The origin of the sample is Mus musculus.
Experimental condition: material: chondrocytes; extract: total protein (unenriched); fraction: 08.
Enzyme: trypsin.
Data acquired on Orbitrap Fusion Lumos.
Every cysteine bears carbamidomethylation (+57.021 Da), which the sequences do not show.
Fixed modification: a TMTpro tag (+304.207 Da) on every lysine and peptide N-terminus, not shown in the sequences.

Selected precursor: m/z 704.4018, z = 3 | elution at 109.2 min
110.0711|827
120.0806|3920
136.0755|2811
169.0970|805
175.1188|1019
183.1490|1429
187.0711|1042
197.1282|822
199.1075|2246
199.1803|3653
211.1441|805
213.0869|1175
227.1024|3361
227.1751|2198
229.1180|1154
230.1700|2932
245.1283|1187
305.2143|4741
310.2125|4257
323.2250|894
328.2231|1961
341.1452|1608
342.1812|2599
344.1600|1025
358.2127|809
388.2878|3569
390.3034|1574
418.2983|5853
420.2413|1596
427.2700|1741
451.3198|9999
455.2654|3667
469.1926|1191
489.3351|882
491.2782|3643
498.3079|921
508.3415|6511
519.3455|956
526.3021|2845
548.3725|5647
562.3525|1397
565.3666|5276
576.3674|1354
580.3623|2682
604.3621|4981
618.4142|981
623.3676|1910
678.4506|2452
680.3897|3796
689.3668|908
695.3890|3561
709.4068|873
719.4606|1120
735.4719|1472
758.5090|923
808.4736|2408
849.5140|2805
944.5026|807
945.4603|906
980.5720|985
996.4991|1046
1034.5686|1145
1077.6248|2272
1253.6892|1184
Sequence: IFIGNLDPEIDEK
Match probability: 0.99
Molecular formula: C84[13C]14H157N17[15N]4O29
Calculated monoisotopic mass: 2110.1807 Da
Mass error: +1.4 ppm
Explained intensity: 35%
Bond coverage: 10 of 12
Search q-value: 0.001
Protein: Splicing factor 3B subunit 4 (Sf3b4, Q8QZY9)
Taxon: Mus musculus
Residues the ladder does not order: L6-D7, P8-E9
Assigned peaks:
451.3198 → y1
418.2983 → b1
565.3666 → b2
305.2143 → whole tag
120.0806 → imm(F)
695.3890 → y3
849.5140 → b5
580.3623 → y2
678.4506 → b3
808.4736 → y4
1077.6248 → b7
390.3034 → a1
735.4719 → b4
562.3525 → y2-H2O
1034.5686 → y6